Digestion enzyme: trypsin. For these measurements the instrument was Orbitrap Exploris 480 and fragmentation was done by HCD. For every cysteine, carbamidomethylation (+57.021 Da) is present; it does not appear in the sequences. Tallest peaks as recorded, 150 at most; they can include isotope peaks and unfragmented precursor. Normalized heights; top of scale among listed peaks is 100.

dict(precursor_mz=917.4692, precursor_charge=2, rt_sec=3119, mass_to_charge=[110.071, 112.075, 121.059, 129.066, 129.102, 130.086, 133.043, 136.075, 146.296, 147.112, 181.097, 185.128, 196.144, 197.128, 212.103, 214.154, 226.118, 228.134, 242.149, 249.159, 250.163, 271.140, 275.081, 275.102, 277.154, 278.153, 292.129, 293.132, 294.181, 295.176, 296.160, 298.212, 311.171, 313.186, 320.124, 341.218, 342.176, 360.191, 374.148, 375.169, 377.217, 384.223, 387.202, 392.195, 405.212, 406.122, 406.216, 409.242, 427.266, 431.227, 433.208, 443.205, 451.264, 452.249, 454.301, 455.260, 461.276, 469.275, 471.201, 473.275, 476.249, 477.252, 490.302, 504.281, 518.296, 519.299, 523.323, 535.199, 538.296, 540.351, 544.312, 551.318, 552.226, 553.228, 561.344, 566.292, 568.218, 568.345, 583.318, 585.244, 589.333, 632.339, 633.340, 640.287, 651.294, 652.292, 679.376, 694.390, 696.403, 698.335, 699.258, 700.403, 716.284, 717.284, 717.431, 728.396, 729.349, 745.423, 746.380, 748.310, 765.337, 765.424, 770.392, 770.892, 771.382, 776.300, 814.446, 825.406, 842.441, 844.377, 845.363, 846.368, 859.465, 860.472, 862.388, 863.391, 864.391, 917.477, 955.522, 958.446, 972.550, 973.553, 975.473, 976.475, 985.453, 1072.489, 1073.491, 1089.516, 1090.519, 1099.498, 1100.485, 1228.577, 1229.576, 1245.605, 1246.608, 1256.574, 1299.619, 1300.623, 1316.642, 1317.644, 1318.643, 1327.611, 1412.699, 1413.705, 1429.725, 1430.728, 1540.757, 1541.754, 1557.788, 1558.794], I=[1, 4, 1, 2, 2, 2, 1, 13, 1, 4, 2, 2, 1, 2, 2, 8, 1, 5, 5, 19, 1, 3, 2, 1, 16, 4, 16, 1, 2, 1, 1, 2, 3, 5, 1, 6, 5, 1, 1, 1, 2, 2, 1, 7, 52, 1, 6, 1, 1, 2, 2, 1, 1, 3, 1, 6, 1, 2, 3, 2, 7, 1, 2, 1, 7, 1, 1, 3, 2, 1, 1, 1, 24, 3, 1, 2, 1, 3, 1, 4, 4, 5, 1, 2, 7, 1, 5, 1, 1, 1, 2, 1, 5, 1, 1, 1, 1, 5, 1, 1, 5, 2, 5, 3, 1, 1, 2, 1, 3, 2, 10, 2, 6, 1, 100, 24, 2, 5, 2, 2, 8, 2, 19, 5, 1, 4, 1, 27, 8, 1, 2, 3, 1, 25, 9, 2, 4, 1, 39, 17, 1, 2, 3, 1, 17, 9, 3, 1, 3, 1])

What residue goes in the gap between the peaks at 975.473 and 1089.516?
The gap comes to 114.043. The residue that fits is asparagine (N), residue mass 114.043.

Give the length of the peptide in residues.
Residue count: 15.

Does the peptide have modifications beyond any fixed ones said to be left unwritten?
Yes. To be listed: formylation on K6.

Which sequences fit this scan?
IYQIAK[Formyl]NLPNVCNMK - 0.90

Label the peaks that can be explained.
147.112,y1
278.153,y2
392.195,y3
552.226,y4
651.294,y5
765.337,y6
862.388,y7
975.473,y8
1089.516,y9
1245.605,y10
1316.642,y11
1429.725,y12
1557.788,y13
277.154,b2
405.212,b3
518.296,b4
589.333,b5
745.423,b6
859.465,b7
972.550,b8
129.102,y1-H2O
130.086,y1-NH3
375.169,y3-NH3
535.199,y4-NH3
748.310,y6-NH3
845.363,y7-NH3
958.446,y8-NH3
1072.489,y9-NH3
1228.577,y10-NH3
1299.619,y11-NH3
1412.699,y12-NH3
1540.757,y13-NH3
387.202,b3-H2O
728.396,b6-NH3
842.441,b7-NH3
955.522,b8-NH3
583.318,b10-H2O 2+
249.159,a2
377.217,a3
490.302,a4
717.431,a6
185.128,int(IA)
212.103,int(PN)
214.154,int(QI-CO)
228.134,int(AK[Formyl])
242.149,int(QI)
271.140,int(K[Formyl]N)
275.081,int(CN)
292.129,int(YQ)
311.171,int(PNV)
313.186,int(QIA)
341.218,int(IAK[Formyl])
342.176,int(AK[Formyl]N)
374.148,int(NVC)
384.223,int(K[Formyl]NL)
406.122,int(CNM)
455.260,int(IAK[Formyl]N)
469.275,int(QIAK[Formyl])
471.201,int(PNVC)
476.249,int(YQIA)
585.244,int(PNVCN)
716.284,int(PNVCNM)
133.043,imm. C(cam)
136.075,imm. Y
250.163,a2 iso1
293.132,int(YQ) iso1
406.216,b3 iso1
477.252,int(YQIA) iso1
519.299,b4 iso1
553.228,y4 iso1
652.292,y5 iso1
717.284,int(PNVCNM) iso1
846.368,y7-NH3 iso1
860.472,b7 iso1
863.391,y7 iso1
864.391,y7 iso2
973.553,b8 iso1
976.475,y8 iso1
1073.491,y9-NH3 iso1
1090.519,y9 iso1
1229.576,y10-NH3 iso1
1246.608,y10 iso1
1300.623,y11-NH3 iso1
1317.644,y11 iso1
1318.643,y11 iso2
1413.705,y12-NH3 iso1
1430.728,y12 iso1
1541.754,y13-NH3 iso1
1558.794,y13 iso1

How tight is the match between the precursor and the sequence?
The theoretical value, m/z 917.4711, yields a relative error of -2.1 ppm.

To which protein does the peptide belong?
Napin-1A (P24565, Brassica napus), residues 82 to 96 (not unique: other genes encoding it, 3).